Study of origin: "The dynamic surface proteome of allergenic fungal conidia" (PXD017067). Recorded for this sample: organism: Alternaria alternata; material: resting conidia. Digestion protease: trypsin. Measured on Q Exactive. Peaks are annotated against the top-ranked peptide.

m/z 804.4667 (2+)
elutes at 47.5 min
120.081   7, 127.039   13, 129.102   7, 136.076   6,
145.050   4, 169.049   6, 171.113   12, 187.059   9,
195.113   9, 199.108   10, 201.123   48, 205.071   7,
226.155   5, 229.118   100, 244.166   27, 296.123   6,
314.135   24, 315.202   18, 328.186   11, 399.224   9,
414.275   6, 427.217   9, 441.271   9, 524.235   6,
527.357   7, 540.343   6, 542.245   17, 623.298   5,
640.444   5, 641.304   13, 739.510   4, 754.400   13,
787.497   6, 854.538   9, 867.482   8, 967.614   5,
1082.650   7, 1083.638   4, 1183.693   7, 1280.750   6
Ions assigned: 244.17 = y2, 315.20 = y3, 414.28 = y4, 527.36 = y5, 640.44 = y6, 739.51 = y7, 854.54 = y8, 967.61 = y9, 1082.65 = y10, 1183.69 = y11, 1280.75 = y12, 229.12 = b2, 328.19 = b3, 754.40 = b7, 129.10 = y1-H2O, 226.16 = y2-H2O, 623.30 = b6-H2O, 201.12 = a2, 171.11 = internal-VA, 199.11 = internal-PT, 296.12 = internal-PTD-H2O, 314.14 = internal-PTD, 427.22 = internal-EVPT, 441.27 = internal-IDVI, 542.25 = internal-PTDID
What it could be: {"VEVPTDIDVILVAPK": "confident, 99%"}
Mods: none; Molecular formula: C74H126N16O23; Calculated mass: 1606.9182 Da; Precursor mass error: +0.4 ppm; Explained intensity: 77%; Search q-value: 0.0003